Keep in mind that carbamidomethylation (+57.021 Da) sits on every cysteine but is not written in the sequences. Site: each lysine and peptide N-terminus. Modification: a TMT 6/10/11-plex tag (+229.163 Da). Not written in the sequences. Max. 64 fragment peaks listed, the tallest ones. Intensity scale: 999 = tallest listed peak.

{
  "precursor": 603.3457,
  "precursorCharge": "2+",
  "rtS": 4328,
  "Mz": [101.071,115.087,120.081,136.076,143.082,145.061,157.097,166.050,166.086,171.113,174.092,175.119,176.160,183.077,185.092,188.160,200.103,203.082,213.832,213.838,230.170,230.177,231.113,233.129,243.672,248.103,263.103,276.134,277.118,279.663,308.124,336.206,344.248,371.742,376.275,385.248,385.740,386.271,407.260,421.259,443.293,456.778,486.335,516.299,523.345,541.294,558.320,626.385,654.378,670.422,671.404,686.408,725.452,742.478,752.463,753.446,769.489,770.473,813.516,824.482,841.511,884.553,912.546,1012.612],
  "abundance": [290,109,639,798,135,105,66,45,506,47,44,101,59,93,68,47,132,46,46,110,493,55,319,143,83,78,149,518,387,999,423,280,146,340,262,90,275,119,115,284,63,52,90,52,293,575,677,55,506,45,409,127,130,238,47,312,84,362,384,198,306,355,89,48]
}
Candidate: RGDLVAAQF
How sure: secure
Lower-ranked matches: none
Formula: C51[13C]4H89N14[15N]O15
Calculated mass: 1204.6767 Da
Cleavages seen: 8 of 8
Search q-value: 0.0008
Protein match: Staphylococcal nuclease domain-containing protein 1 (Tudor-SN, Q9W0S7)
Measured neutral mass: 1204.677 Da
Cleavage: one end was not made by the enzyme
Peak identities: y1 = 166.086, b1 = 386.271, b2 = 443.293, b3 = 558.320, b4 = 671.404, b4^2 = 336.206, b5 = 770.473, b5^2 = 385.740, b6 = 841.511, b6^2 = 421.259, b7 = 912.546, b7^2 = 456.778, y2-18 = 276.134, y2-17 = 277.118, b3-17 = 541.294, b4-17 = 654.378, b5-18 = 752.463, b5-17 = 753.446, b6-17 = 824.482, a5 = 742.478, a6 = 813.516, a7 = 884.553, AA-28 internal = 115.087, AA internal = 143.082, VA internal = 171.113, AQ internal = 200.103, Imm-Q = 101.071, Imm-F = 120.081, cleaved tag = 230.170

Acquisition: The analysed material came from Drosophila melanogaster. Digestion enzyme: trypsin. Which fragmentation method? HCD.